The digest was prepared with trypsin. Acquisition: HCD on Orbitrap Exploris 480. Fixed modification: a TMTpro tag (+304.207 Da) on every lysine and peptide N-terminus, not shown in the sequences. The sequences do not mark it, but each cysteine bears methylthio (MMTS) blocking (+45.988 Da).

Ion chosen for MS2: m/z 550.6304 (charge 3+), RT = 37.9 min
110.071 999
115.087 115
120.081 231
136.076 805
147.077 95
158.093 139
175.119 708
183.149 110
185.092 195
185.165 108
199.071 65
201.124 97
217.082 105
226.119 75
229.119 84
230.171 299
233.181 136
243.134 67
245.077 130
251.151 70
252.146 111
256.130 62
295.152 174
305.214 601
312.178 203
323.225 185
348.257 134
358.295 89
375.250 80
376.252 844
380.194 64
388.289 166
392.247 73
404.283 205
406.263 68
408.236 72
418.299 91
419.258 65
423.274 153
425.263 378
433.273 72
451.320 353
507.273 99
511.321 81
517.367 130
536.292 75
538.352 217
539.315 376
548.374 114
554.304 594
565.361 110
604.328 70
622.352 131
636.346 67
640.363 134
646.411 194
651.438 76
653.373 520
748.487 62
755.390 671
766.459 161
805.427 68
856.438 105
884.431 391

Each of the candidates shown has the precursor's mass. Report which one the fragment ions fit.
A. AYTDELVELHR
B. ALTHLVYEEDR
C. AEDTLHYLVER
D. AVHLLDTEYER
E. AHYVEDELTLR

Option A.

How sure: 0.99
Fragment matches: 110.071 is H immonium, 136.076 is Y immonium, 158.093 is y1-17, 175.119 is y1, 199.071 is internal TD-18, 201.124 is internal VE-28, 217.082 is internal TD, 229.119 is internal VE, 243.134 is internal EL, 245.077 is internal DE, 251.151 is internal LH, 295.152 is y2-17, 305.214 is whole tag, 312.178 is y2, 348.257 is a1, 376.252 is b1, 380.194 is internal ELH, 408.236 is y3-17, 425.263 is y3, 511.321 is a2, 536.292 is y4-18, 539.315 is b2, 554.304 is y4, 622.352 is b3-18, 636.346 is y5-17, 640.363 is b3, 653.373 is y5, 755.390 is b4, 766.459 is y6, 856.438 is a5, 884.431 is b5